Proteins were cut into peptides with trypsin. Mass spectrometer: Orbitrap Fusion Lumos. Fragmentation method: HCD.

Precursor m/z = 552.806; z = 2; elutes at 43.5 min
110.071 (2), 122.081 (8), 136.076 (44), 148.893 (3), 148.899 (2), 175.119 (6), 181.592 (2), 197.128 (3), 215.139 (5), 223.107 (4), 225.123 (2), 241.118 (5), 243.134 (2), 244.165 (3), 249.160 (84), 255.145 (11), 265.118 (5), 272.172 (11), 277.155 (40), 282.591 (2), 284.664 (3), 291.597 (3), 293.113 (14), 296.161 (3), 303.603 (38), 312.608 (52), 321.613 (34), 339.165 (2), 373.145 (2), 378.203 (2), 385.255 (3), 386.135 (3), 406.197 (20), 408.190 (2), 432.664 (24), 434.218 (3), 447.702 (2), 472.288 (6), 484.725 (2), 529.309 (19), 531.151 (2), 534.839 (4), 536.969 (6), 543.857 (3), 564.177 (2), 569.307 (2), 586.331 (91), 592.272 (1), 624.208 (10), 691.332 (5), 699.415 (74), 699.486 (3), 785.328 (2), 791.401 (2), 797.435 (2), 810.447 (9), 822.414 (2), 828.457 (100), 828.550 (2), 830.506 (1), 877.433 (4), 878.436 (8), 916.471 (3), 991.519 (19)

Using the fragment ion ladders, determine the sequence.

Precursor at m/z 552.806 and 2+, hence neutral mass 1103.597 Da.

With water plus a proton (19.018) as the starting point, the y ladder from the C-terminus reads:
y1 175.119: +156.101 = R
y2 272.172: +97.053 = P
y3 385.255: +113.083 = L/I
y4 472.288: +87.033 = S
y5 529.309: +57.021 = G
y6 586.331: +57.022 = G
y7 699.415: +113.084 = L/I
y8 828.457: +129.042 = E
y9 991.519: +163.062 = Y
MH+ - last y ion: 113.09 = L/I

The b-ion series, read from the N-terminus, with a start of 1.007 (one proton):
b2 277.155: +276.148 = a gap that may be L/I + Y (this step gives no order)
b3 406.197: +129.042 = E

The spectrum is assigned to LYELGGSLPR, calculated mass 1103.598 Da. Caveat: nothing in these steps tells L from I.

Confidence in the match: confident, 99%
Peak assignments:
- imm Y, 136.08
- y(1), 175.12
- internal EL-CO, 215.14
- internal EL-H2O, 225.12
- internal EL, 243.13
- a(2), 249.16
- y(2)-NH3, 255.15
- internal YE-CO, 265.12
- y(2), 272.17
- b(2), 277.16
- y(6)-H2O²⁺, 284.66
- internal YE, 293.11
- a(3), 378.20
- y(3), 385.26
- b(3), 406.20
- y(4), 472.29
- y(5), 529.31
- y(6)-NH3, 569.31
- y(6), 586.33
- y(7), 699.42
- y(8)-H2O, 810.45
- y(8), 828.46
- y(9), 991.52